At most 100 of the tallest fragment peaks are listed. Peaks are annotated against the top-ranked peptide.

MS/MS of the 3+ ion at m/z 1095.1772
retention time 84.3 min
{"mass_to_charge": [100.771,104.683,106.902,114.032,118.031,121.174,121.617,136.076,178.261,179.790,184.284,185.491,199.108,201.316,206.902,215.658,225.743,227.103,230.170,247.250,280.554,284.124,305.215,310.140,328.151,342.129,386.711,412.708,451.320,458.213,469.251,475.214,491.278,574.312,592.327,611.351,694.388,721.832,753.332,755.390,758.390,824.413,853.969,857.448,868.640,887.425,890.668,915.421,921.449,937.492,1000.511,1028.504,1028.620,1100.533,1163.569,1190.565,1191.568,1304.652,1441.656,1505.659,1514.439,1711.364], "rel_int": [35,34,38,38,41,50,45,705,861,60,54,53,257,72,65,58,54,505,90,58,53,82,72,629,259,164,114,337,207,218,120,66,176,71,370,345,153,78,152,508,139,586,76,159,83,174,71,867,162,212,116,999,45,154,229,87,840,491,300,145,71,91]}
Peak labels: 451.320 is y1, 611.351 is y2, 758.390 is y3, 921.449 is y4, 1505.659 is y10, 753.332 is y10^2, 491.278 is b2, 592.327 is b3, 755.390 is b4, 915.421 is b5, 1028.504 is b6, 1191.568 is b7, 1304.652 is b8, 694.388 is y3-CH4SO, 857.448 is y4-CH4SO, 1100.533 is y7-CH4SO, 1441.656 is y10-CH4SO, 574.312 is b3-H2O, 887.425 is a5, 1000.511 is a6, 1163.569 is a7, 199.108 is internal PE-CO, 227.103 is internal PE, 310.140 is internal PET-H2O, 328.151 is internal PET, 342.129 is internal PED, 136.076 is imm. Y, 305.215 is cleaved tag
Best match: [TMTpro]-GETYC[Carbamidomethyl]LYLPETFPEDGGEYM[Oxidation]C[Carbamidomethyl]K[TMTpro]
Probability correct: 99%
Modified residues: a TMTpro tag on the N-terminus, carbamidomethylation on C5, oxidation on M20, carbamidomethylation on C21 and a TMTpro tag on K22; Elemental formula: C133[13C]14H217N27[15N]4O47S3; Error: +1.3 ppm; Intensity explained: 70%; Backbone bonds with an ion: 12 of 21; Source protein: Nexilin (Nexn, Q7TPW1); Residues: 565-586; Organism: Mus musculus

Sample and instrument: The sample material stems from Mus musculus. Experimental condition: material: heart. Cleavage enzyme: trypsin. Fragmentation was carried out by HCD, with Orbitrap Fusion Lumos as the instrument.